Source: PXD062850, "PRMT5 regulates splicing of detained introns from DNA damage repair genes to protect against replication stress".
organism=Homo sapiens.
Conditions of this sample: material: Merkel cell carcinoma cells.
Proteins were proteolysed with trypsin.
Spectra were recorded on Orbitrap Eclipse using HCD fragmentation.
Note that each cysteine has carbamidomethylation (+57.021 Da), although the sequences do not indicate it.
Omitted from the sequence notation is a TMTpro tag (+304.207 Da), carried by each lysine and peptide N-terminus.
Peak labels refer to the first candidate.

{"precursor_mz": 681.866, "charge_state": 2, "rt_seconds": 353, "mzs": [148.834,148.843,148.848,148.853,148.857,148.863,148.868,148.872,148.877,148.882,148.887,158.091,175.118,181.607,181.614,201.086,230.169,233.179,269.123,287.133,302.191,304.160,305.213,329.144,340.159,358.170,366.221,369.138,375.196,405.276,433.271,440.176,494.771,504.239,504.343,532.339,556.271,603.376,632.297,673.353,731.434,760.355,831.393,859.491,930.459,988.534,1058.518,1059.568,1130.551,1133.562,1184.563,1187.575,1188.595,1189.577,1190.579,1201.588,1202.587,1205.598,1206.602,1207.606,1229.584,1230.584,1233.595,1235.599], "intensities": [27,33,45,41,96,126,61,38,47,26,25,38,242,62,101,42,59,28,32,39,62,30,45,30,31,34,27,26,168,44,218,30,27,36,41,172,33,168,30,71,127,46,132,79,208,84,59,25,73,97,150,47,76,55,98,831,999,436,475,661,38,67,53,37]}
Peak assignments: y1-NH3 = 158.091, y1 = 175.118, y2-NH3 = 287.133, y2 = 304.160, whole tag = 305.213, internal-QEA = 329.144, y3-NH3 = 358.170, y3 = 375.196, a1 = 405.276, b1 = 433.271, y4 = 504.239, a2 = 504.343, b2 = 532.339, b3 = 603.376, y5 = 632.297, p-NH3 2+ = 673.353, b4 = 731.434, y6 = 760.355, y7 = 831.393, b5 = 859.491, y8 = 930.459, b6 = 988.534, b7 = 1059.568
Best candidate: QVAQQEAER
Probability: 99%
PTMs: only the fixed ones
Calculated monoisotopic mass: 1361.7224 Da
Share of listed intensity explained: 28%
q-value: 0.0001
Protein match: Prohibitin 1 (PHB1, P35232)
Organism: Homo sapiens
Order not shown by the fragments: none